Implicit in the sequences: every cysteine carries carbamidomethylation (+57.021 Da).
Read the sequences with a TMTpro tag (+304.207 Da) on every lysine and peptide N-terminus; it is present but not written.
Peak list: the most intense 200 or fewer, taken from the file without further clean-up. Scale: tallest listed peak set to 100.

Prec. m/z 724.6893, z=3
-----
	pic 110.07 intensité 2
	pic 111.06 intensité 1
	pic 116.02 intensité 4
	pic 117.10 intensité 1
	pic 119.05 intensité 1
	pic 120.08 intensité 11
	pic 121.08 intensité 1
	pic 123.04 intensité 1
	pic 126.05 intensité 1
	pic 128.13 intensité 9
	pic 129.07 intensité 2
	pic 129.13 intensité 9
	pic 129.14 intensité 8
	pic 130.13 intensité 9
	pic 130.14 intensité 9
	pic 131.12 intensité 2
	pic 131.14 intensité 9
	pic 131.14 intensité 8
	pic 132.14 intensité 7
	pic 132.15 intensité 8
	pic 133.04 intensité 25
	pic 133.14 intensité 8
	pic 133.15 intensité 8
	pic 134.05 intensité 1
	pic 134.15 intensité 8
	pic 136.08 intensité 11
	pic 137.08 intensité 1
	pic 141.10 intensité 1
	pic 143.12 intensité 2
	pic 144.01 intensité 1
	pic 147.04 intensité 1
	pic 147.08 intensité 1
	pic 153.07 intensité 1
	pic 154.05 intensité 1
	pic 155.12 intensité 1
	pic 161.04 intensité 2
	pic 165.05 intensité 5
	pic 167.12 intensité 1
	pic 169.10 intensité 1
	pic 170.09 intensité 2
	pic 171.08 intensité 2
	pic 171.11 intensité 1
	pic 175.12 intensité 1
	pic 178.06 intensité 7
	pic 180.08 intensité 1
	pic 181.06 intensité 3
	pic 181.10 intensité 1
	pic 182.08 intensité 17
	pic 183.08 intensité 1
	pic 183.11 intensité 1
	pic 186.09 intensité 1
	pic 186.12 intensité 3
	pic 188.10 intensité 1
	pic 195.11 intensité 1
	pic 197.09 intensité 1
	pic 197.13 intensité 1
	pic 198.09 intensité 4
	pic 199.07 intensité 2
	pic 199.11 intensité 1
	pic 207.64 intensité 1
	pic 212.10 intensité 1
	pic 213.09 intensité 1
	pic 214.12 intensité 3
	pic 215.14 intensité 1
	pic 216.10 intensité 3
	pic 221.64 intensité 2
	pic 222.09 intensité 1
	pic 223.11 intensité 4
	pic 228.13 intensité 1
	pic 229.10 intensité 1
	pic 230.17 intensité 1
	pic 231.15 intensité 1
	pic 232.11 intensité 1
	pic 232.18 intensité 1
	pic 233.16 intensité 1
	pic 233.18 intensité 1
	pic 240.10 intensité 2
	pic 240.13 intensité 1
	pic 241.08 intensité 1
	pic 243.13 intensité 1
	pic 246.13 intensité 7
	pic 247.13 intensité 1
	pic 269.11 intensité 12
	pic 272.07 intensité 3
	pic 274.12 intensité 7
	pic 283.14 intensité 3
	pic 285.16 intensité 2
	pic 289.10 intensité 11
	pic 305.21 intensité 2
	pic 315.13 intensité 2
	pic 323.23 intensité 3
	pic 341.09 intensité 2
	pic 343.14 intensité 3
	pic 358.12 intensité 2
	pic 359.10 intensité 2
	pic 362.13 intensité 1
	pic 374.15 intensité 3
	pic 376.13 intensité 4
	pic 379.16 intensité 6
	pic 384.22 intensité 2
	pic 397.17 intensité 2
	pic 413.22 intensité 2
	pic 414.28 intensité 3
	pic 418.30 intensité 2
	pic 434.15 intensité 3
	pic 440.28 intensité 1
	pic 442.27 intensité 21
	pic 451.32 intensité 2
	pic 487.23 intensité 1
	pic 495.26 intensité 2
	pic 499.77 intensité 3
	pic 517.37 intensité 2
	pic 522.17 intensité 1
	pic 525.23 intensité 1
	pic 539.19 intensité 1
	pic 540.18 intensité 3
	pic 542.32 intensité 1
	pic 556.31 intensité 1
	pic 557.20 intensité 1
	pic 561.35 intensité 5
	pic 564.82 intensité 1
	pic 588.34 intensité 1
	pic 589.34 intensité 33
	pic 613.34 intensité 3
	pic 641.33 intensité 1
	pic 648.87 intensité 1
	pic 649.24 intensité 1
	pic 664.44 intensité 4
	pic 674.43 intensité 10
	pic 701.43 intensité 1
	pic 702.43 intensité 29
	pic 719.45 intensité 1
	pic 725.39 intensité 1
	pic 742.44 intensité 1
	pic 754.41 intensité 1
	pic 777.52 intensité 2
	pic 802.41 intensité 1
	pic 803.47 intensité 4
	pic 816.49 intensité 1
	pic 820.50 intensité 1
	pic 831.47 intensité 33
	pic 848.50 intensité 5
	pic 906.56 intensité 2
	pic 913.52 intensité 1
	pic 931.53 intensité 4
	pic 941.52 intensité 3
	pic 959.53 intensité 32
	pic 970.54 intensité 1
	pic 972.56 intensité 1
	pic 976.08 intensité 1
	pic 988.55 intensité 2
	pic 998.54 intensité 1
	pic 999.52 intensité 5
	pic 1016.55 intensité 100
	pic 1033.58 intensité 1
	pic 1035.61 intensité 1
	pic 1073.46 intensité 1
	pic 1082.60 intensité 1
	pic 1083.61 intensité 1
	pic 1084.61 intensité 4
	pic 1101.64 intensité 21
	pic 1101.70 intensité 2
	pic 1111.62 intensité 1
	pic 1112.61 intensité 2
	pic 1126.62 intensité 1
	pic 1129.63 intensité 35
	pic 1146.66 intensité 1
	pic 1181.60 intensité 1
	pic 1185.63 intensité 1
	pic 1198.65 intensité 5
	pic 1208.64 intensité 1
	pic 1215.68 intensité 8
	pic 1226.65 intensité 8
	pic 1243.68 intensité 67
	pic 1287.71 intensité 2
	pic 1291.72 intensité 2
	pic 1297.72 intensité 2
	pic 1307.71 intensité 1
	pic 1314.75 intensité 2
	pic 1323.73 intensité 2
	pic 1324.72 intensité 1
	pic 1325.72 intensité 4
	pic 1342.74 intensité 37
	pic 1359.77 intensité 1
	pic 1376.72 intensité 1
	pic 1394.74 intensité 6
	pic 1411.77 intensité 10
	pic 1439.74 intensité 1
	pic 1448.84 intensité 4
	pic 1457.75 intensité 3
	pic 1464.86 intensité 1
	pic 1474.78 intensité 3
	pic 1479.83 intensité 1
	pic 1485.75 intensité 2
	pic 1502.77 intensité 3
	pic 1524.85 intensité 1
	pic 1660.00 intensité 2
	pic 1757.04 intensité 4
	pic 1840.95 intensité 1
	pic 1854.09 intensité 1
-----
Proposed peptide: HFIEQGINVCLCQSY
Posterior probability: 0.99
Chemical formula: C89[13C]7H147N23[15N]2O28S2
Calculated mass: 2171.0464 Da
Explained intensity: 81%
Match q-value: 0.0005
Precursor neutral mass: 2171.046 Da
Cleavage: one end was not made by the enzyme
Peak annotations: 110.07 [imm(H)], 120.08 [imm(F)], 121.08 [imm(F) 13C], 128.13 [tag reporter], 129.13 [tag reporter], 129.14 [tag reporter], 130.13 [tag reporter], 130.14 [tag reporter], 131.14 [tag reporter], 131.14 [tag reporter], 132.14 [tag reporter], 132.15 [tag reporter], 133.04 [imm(C(cam))], 133.14 [tag reporter], 133.15 [tag reporter], 134.05 [imm(C(cam)) 13C], 134.15 [tag reporter], 136.08 [imm(Y)], 137.08 [imm(Y) 13C], 143.12 [internal GI-CO], 171.11 [internal GI], 182.08 [y1], 183.08 [y1 13C], 186.09 [internal QG], 186.12 [internal NV-CO], 188.10 [internal QS-CO], 198.09 [internal QS-H2O], 214.12 [internal NV], 215.14 [internal IE-CO], 216.10 [internal QS], 221.64 [b1++], 228.13 [internal IN], 243.13 [internal IE], 246.13 [internal CL-CO], 247.13 [internal CL-CO 13C], 269.11 [y2], 274.12 [internal CL], 285.16 [internal GIN], 289.10 [internal CQ], 305.21 [intact tag], 315.13 [internal EQG], 358.12 [internal CQS-H2O], 374.15 [internal NVC], 376.13 [internal CQS], 379.16 [y3-H2O], 384.22 [internal GINV], 397.17 [y3], 413.22 [internal QGIN], 414.28 [a1], 434.15 [internal CLC], 442.27 [b1], 487.23 [internal INVC], 499.77 [b6-H2O++], 539.19 [y4-H2O], 540.18 [y4-NH3], 556.31 [b7-H2O++], 557.20 [y4], 561.35 [a2], 589.34 [b2], 613.34 [b8-H2O++], 674.43 [a3], 702.43 [b3], 803.47 [a4], 831.47 [b4], 931.53 [a5], 941.52 [b5-H2O], 959.53 [b5], 988.55 [a6], 998.54 [b6-H2O], 999.52 [b6-NH3], 1016.55 [b6], 1101.64 [a7], 1111.62 [b7-H2O], 1112.61 [b7-NH3], 1129.63 [b7], 1215.68 [a8], 1226.65 [b8-NH3], 1243.68 [b8], 1314.75 [a9], 1325.72 [b9-NH3], 1342.74 [b9], 1474.78 [a10], 1485.75 [b10-NH3], 1502.77 [b10]

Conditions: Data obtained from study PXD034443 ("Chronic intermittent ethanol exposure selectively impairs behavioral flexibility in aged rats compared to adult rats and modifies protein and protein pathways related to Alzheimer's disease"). Source species: Rattus norvegicus. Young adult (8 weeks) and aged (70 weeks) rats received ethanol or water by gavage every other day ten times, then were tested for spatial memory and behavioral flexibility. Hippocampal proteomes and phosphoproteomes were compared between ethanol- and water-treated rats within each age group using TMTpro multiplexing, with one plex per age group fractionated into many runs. The sample: material: hippocampus; time: aged (70 weeks old at start); tmt mix: ethanol gavage and water gavage rats; fraction: 4. For digestion, trypsin was used. Data were collected on Q Exactive HF.